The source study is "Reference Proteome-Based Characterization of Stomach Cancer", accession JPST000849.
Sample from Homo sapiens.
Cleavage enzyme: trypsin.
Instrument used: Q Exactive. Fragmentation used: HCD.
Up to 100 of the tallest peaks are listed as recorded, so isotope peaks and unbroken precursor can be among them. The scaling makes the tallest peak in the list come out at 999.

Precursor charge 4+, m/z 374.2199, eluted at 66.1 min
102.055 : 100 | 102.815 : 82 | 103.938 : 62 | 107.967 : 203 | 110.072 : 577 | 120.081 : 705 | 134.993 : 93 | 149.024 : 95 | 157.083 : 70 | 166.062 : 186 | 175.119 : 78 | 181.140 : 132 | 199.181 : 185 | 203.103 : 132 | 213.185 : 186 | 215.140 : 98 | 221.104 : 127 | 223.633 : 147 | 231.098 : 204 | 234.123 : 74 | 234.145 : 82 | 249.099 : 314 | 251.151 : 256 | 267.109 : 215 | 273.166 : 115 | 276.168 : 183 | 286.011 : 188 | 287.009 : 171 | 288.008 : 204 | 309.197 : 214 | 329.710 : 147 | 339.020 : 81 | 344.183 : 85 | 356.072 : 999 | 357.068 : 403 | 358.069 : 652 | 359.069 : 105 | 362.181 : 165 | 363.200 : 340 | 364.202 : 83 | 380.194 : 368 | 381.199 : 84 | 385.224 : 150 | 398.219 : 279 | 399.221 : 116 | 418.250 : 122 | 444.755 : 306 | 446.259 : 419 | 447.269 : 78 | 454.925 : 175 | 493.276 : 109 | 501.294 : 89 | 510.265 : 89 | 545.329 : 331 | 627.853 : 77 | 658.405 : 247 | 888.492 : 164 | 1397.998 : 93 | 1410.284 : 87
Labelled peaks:
102.055: imm. E
110.072: imm. H
181.140: y_1
215.140: a_2
223.633: y_3 2+
273.166: y_4 2+
309.197: y_2
329.710: y_5 2+
344.183: internal ITE
362.181: b_3-H2O
380.194: b_3
381.199: b_3 M+1
385.224: y_6-H2O 2+
444.755: y_7 2+
446.259: y_3
493.276: b_4
501.294: y_8 2+
545.329: y_4
658.405: y_5
888.492: y_7
Sequence: LEHLITELVHQR(+6) (98%)
Calculated mass: 1492.8457 Da | Mass error: +3.2 ppm | Bonds covered: 8 of 11 | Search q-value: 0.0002 | From protein: Cytoplasmic dynein 1 heavy chain 1 (DYNC1H1, Q14204) | Protein positions: 1808-1819 | Species: Homo sapiens | Neutral mass: 1492.850 Da